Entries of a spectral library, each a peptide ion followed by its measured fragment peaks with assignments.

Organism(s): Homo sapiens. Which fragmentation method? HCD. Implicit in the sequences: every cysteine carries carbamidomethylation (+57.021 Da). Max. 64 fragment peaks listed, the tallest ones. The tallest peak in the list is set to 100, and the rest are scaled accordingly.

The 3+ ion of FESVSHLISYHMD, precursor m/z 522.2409
(110.071 41%) "immonium H"
(120.081 100%) "immonium F"
(129.102 3%)
(136.076 4%) "immonium Y"
(159.113 9%) "internal-SV-CO"
(186.091 10%)
(187.107 3%) "internal-SV"
(197.103 3%) "internal-SH-CO"
(204.102 2%)
(225.098 8%) "internal-SH"
(247.111 3%)
(249.123 49%) "a2"
(251.150 3%) "internal-HL"
(265.085 8%) "y2"
(269.106 4%) "internal-HM"
(277.118 15%) "b2"
(301.059 3%)
(301.129 3%) "internal-YH"
(338.181 6%) "internal-SHL"
(383.202 3%)
(388.161 6%) "internal-SYH"
(393.187 3%)
(402.144 15%) "y3"
(411.198 7%) "internal-SVSH"
(419.714 3%)
(451.267 2%) "internal-SHLI"
(473.248 3%)
(496.288 4%)
(498.767 6%)
(501.245 4%) "internal-ISYH"
(508.236 7%) "y8²⁺"
(512.764 10%)
(519.200 2%) "internal-SYHM"
(524.283 8%)
(551.752 9%) "y9²⁺"
(554.282 2%)
(563.285 2%)
(565.209 4%) "y4"
(568.280 2%)
(577.285 3%)
(614.333 4%)
(632.285 3%)
(635.314 3%)
(637.368 5%)
(644.802 15%) "y11²⁺"
(652.238 12%) "y5"
(653.330 3%)
(683.352 2%)
(700.317 3%) "y12-H2O²⁺"
(701.343 2%)
(706.388 2%)
(709.322 4%) "y12²⁺"
(724.398 2%)
(765.322 14%) "y6"
(766.307 5%)
(768.428 6%)
(869.450 8%)
(878.407 11%) "y7"
(887.465 4%)
(980.483 2%)
(998.494 4%)
(1015.468 3%) "y8"
(1016.488 3%)
(1102.500 5%) "y9"
Posterior probability: 99%

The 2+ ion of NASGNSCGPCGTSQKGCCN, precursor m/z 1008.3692
(107.006 10%)
(109.951 11%)
(118.935 9%)
(125.424 10%)
(135.466 10%)
(139.300 10%)
(154.601 11%)
(158.092 26%) "a2"
(161.149 11%)
(179.646 10%)
(181.862 10%)
(186.088 37%) "b2"
(194.676 10%)
(206.311 11%)
(206.959 10%)
(229.906 12%)
(231.364 11%)
(243.367 12%)
(263.040 10%)
(276.069 10%) "y2-NH3"
(290.439 10%)
(293.093 21%) "y2"
(294.374 11%)
(303.895 11%)
(313.001 10%)
(315.980 12%)
(346.136 10%) "internal-SGNS"
(418.882 12%)
(433.229 11%)
(434.219 11%)
(443.160 11%)
(449.588 11%)
(453.119 13%) "y3"
(488.162 11%)
(531.215 14%) "b6"
(550.988 11%)
(622.092 11%)
(638.243 33%) "y5"
(687.292 11%)
(725.915 11%)
(822.193 13%)
(845.149 13%)
(853.334 36%) "y7"
(954.552 12%)
(996.999 12%)
(1011.408 22%) "y9"
(1106.869 14%)
(1251.483 13%)
(1268.476 42%) "y11"
(1269.498 27%)
(1295.932 13%)
(1325.500 100%) "y12"
(1389.942 12%)
(1468.554 16%)
(1469.498 13%)
(1485.578 22%)
(1510.000 19%)
(1543.567 14%)
(1572.599 26%)
(1724.687 20%)
Posterior probability: 99%